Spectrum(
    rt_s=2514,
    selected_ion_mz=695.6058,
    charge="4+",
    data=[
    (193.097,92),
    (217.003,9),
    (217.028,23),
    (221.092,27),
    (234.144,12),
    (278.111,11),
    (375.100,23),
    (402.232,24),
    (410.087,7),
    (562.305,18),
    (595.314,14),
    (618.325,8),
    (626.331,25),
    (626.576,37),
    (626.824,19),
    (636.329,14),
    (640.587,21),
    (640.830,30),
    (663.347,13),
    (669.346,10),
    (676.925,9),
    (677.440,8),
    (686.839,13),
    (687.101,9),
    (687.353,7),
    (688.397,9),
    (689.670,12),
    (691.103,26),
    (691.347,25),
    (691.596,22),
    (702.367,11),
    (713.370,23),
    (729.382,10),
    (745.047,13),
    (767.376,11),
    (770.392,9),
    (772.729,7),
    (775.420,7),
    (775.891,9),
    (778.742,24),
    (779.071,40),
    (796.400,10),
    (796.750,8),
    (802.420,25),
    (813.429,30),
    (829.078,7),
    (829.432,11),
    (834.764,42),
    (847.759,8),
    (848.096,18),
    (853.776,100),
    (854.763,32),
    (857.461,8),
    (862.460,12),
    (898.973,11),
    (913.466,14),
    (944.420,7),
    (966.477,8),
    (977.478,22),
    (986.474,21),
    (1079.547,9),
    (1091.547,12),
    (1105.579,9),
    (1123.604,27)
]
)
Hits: {"GYGPATQVRWLQETSKDSSGTKPASK": 0.99}
Modifications: none
Calculated mass: 2778.3937 Da
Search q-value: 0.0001
Taxon: Mus musculus
Ions assigned: 193.097 a2; 221.092 b2; 234.144 y2; 278.111 b3; 402.232 y4; 626.331 y23++++; 626.576 y23++++ 13C; 626.824 y23++++ 13C2; 669.346 y18+++; 688.397 y7; 691.103 p-H2O++++; 691.347 p-NH3++++; 691.596 p-NH3++++ 13C; 702.367 y19+++; 745.047 y20+++; 767.376 y15-NH3++; 775.420 y8; 775.891 y15++; 778.742 y21+++; 779.071 y21+++ 13C; 802.420 y22+++; 834.764 y23+++; 853.776 y24+++; 862.460 y9; 977.478 y10; 1105.579 y11

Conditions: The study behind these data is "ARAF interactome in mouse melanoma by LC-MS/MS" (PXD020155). The sample under study is from Mus musculus. Sample conditions: strain: NRAS-mutated mouse melanoma cells; material: cultured melanoma cells; medium: HAM F-12 with 10% fetal bovine serum; extract: anti-ARAF immunoprecipitation, on-bead tryptic digest. Proteolytic enzyme: trypsin. Fragmentation: HCD; instrument: Q Exactive HF-X.